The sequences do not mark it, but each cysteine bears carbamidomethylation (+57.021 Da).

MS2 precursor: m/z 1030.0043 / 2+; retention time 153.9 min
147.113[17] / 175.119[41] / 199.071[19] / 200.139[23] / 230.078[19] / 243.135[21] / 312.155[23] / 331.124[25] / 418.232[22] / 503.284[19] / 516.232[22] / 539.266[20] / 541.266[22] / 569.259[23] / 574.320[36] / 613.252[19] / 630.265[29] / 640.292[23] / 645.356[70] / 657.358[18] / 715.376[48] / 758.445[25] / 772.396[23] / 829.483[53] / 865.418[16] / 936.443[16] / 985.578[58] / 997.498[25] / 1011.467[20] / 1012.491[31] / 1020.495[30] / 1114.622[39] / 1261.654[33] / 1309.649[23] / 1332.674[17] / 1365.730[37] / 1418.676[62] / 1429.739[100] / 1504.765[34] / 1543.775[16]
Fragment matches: y1 at 147.11, y4 at 503.28, y5 at 574.32, y6 at 645.36, y7 at 758.45, y8 at 829.48, y10 at 985.58, y11 at 1114.62, y12 at 1261.65, y13 at 1332.67, y14 at 1429.74, y14++ at 715.38, y15 at 1543.78, y15++ at 772.40, y17++ at 865.42, b2 at 243.14, b5 at 516.23, b6 at 630.27, b3-H2O at 312.16, b6-NH3 at 613.25, int(DN) at 230.08
Possible sequences:
#1 LESADNPAM[Oxidation]EGVAIAAEQVK (confidence 0.99)
Calculated monoisotopic mass: 2057.9939 Da; Precursor error: +0.1 ppm; Explained intensity: 58%; Backbone bonds with an ion: 14 of 19; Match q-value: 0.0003; Observed mass: 2057.994 Da; Order taken from the database: L1-E2, A4-D5, G11-V12, E17-V19

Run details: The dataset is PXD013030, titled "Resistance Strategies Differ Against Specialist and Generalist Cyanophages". Sample details: organism: Synechococcus; treatment: cyanophage infection. Digestion was done with trypsin. These are HCD spectra acquired on Q Exactive.